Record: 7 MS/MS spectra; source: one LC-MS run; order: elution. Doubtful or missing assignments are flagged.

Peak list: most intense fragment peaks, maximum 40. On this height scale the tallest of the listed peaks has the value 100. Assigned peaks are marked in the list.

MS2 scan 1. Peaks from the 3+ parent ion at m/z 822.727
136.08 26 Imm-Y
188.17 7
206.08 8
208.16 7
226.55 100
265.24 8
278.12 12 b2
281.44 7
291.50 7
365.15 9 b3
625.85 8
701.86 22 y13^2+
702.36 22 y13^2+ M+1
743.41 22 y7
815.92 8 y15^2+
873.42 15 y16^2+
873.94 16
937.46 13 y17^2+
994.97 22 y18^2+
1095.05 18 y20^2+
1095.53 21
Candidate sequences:
#1 YNSLDQDVEPGSRFDPTKGQGR [0.90]
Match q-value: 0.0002

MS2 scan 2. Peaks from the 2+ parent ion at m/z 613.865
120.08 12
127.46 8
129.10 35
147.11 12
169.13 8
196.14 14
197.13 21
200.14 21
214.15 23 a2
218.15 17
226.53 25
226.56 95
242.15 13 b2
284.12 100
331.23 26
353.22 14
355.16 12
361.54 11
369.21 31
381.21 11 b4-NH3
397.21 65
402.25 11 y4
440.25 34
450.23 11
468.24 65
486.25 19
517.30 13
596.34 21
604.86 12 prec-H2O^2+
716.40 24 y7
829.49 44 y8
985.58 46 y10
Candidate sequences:
#1 QLGVLSQVAVGR [0.90]
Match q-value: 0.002

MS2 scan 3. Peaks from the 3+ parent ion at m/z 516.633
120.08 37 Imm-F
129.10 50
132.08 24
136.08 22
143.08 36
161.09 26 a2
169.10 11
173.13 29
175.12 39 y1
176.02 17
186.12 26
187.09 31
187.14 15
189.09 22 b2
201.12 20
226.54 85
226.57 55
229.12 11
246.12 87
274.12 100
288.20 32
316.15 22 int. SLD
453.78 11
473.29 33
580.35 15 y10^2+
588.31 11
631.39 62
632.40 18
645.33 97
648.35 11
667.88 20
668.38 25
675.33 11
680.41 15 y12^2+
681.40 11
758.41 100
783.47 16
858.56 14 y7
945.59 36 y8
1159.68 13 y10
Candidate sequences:
#1 STSLDVSVKPIVFR [0.90]
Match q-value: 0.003
Probably co-isolated: SWLGDLQGR (2+, m/z 516.27): b2 274.12, y4 473.29, y5 588.31, y6 645.33, y7 758.41

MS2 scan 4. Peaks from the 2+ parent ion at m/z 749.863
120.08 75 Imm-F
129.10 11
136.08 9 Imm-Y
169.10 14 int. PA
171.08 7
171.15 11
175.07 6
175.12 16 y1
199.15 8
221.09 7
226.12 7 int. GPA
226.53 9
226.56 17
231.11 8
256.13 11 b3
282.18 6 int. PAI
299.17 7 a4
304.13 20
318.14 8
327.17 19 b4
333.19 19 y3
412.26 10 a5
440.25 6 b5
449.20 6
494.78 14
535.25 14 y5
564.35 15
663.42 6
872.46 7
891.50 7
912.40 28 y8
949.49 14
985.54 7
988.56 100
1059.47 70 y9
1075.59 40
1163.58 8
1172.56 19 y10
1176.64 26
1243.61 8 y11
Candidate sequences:
#1 TGPAIFYVDSDGTR [0.99]
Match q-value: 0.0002
Probably co-isolated: SSFTSPNNVYILR (2+, m/z 749.39): b2 175.07, y4 564.35, y5 663.42, y7 891.50, y8 988.56, y9 1075.59, y10 1176.64

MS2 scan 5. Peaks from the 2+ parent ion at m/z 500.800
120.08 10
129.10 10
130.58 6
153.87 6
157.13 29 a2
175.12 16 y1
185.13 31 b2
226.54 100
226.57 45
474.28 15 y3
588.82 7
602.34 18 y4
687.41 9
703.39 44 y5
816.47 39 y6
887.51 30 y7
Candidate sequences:
#1 LALTQWIR [0.99]
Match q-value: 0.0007

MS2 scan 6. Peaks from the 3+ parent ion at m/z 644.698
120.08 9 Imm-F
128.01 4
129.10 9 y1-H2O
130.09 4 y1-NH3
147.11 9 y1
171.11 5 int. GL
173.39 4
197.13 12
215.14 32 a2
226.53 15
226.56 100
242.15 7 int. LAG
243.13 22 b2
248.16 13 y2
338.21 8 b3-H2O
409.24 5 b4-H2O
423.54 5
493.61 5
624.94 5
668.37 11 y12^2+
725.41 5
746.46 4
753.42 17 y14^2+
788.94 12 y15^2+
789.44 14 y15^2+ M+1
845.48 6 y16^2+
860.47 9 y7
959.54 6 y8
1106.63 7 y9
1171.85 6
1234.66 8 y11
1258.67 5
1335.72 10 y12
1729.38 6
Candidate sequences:
#1 ELLAGLTGAFVDRIVETK [0.99]
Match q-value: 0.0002

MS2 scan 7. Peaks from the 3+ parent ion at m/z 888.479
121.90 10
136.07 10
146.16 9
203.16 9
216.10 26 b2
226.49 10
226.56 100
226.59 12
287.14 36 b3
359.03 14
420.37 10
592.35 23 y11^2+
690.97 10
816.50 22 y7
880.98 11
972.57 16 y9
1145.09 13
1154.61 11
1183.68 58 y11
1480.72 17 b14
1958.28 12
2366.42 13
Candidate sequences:
#1 SQALM[Oxidation]AELLHEAGLPNGVLNIISTR [0.60]

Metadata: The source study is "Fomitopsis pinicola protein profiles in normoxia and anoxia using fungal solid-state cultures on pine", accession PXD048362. Source organism: Fomitopsis pinicola. Proteins were cut into peptides with trypsin. The measurements were made on Orbitrap Exploris 480.